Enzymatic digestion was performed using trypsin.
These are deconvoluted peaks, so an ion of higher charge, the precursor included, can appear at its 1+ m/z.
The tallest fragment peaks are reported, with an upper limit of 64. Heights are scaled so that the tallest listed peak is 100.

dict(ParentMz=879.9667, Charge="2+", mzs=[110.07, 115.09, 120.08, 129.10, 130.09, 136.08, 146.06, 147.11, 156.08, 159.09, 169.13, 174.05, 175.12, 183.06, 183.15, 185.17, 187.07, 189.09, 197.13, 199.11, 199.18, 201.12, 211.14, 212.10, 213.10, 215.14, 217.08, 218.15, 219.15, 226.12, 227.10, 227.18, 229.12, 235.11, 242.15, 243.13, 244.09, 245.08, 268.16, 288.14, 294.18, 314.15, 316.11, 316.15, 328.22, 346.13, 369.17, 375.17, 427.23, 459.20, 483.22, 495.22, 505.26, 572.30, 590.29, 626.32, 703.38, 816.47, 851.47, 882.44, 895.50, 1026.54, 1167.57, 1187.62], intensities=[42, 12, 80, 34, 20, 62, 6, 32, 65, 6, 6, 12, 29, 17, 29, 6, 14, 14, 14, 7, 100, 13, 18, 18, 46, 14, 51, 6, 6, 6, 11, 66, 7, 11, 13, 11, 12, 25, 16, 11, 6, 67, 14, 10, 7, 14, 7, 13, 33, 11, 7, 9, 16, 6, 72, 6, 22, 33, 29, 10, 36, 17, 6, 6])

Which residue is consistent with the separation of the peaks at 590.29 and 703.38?
Gap: 113.09 | Match: leucine or isoleucine (L/I) | Residue mass: 113.08

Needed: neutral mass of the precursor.
It is 1757.919 Da, since (m/z − 1.00728) × 2 gives that value.

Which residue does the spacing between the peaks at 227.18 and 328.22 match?
The difference is 101.04, which corresponds to threonine (T), residue mass 101.05.

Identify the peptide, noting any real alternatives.
LLTDEGSNILIYLTGH [confident, 99%]

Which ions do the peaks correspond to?
y1 = 156.08, y2 = 213.10, y3 = 314.15, y4 = 427.23, y5 = 590.29, y6 = 703.38, y7 = 816.47, b2 = 227.18, b3 = 328.22, b5 = 572.30, a2 = 199.18, EG internal = 187.07, TD-CO internal = 189.09, LT-H2O internal = 197.13, LT internal = 215.14, TD internal = 217.08, DE internal = 245.08, TDE internal = 346.13, Imm-H = 110.07, Imm-Y = 136.08

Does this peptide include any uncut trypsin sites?
None were missed.

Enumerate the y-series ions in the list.
y1, y2, y3, y4, y5, y6 and y7.

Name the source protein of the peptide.
GPI-anchor transamidase (LOC118266341, A0A9R0EHR4, Spodoptera frugiperda), residues 142 to 157 (shared; other genes: 2).